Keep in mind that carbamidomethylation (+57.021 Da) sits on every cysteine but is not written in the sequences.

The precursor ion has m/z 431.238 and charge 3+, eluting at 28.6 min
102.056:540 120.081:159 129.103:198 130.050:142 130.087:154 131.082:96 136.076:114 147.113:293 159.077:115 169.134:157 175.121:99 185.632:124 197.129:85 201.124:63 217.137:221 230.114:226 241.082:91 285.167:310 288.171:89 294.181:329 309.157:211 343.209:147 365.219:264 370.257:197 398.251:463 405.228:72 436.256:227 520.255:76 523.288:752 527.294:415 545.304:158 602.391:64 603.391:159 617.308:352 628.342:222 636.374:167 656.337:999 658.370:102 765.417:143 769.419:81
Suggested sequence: RQIEEISAAFK
Estimated probability: 99%
Could also be: -
Modifications: none
Calculated monoisotopic mass: 1290.6932 Da
Bond coverage: 9 of 10
From protein: fructose-bisphosphate aldolase (fbaB, A0A6L9JLD9)
Neutral mass: 1290.692 Da
Order not fixed by the main ion series: R1-Q2
Peak labels:
102.056,immonium E
120.081,immonium F
129.103,y1-H2O
130.087,y1-NH3
131.082,SA-CO internal
147.113,y1
159.077,SA internal
201.124,IS internal
230.114,SAA internal
285.167,b2
294.181,y2
365.219,y3
370.257,a3
398.251,b3
436.256,y4
523.288,y5
527.294,b4
628.342,a5
636.374,y6
656.337,b5
765.417,y7
769.419,b6

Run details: Taxonomy: Photorhabdus laumondii. Enzyme used for proteolysis: trypsin. Acquired on Q Exactive.